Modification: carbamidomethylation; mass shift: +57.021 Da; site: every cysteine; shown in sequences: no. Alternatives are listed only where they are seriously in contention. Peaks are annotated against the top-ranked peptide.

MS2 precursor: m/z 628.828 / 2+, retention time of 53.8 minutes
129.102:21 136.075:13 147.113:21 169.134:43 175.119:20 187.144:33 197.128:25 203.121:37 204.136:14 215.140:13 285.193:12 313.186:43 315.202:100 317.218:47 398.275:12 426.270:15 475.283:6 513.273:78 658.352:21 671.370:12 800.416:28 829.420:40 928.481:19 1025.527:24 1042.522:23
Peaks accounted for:
147.11: y1 +K
315.20: y3 +PA
671.37: y6 +DQL
800.42: y7 +E
928.48: y8 +Q
1042.52: y9 +N
215.14: b2 +LT
129.10: y1-H2O
197.13: b2-H2O
187.14: a2
Assignment: LTNQEDQLPAK
Probability: 99%
Modified residues: none
Calculated mass: 1255.6408 Da
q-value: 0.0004
Protein's organism: Pseudomonas putida
Stretches of unproven order: L1-T2, D6-L8, P9-A10

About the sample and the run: The analysed material came from Pseudomonas putida KT2440. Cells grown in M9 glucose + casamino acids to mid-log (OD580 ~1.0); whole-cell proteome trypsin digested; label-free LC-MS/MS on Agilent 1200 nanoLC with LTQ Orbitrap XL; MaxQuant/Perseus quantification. The sample: strain: PaW85 (KT2440 isogenic); material: whole cells; genotype: wild type; medium: M9 glucose + casamino acids; time: mid-log phase. Protein cleavage by trypsin. MS/MS acquired on LTQ Orbitrap XL.